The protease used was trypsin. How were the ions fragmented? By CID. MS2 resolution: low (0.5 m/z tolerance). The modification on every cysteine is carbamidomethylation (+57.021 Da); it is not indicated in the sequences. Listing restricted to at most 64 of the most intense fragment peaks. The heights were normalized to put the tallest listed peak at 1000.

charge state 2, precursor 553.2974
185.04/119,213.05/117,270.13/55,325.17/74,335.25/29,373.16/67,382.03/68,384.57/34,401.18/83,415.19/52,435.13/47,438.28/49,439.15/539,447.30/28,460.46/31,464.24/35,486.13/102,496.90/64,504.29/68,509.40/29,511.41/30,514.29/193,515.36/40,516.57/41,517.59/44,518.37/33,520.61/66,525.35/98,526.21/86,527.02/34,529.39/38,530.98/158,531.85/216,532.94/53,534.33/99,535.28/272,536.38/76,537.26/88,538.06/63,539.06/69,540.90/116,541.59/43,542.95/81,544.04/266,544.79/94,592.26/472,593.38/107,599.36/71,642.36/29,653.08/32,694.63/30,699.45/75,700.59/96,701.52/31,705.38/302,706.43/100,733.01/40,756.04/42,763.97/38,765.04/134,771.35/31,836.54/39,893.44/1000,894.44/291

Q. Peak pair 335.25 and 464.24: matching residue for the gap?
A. Delta = 128.99; match: glutamate (E) (residue mass 129.04).

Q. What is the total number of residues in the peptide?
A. The peptide has 11 residues.

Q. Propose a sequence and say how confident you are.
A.
1) LVGMLGAESTK (confidence 0.99)

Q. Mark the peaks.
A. y9 at 893.44, y6 at 592.26, y7 at 705.38, y9 isotope at 894.44, y5 at 535.28, b5 at 514.29, a2 at 185.04, b2 at 213.05, y6 isotope at 593.38, y7 isotope at 706.43, b4 at 401.18, y5 isotope at 536.38, a4 at 373.16, b3 at 270.13, b5 isotope at 515.36, y8 at 836.54, y4 at 464.24, b8 at 771.35, y3 at 335.25, b7 at 642.36

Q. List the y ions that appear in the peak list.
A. y3, y4, y5, y6, y7, y8 and y9.

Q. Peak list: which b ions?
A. b2, b3, b4, b5, b7 and b8.

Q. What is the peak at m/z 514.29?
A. m/z: 514.29 | Ion: b5 | Description: the first 5 residues (LVGML), charge 1+

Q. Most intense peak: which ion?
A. The peak at m/z 893.44 is assigned to y9, which represents the last 9 residues (GMLGAESTK), charge 1+.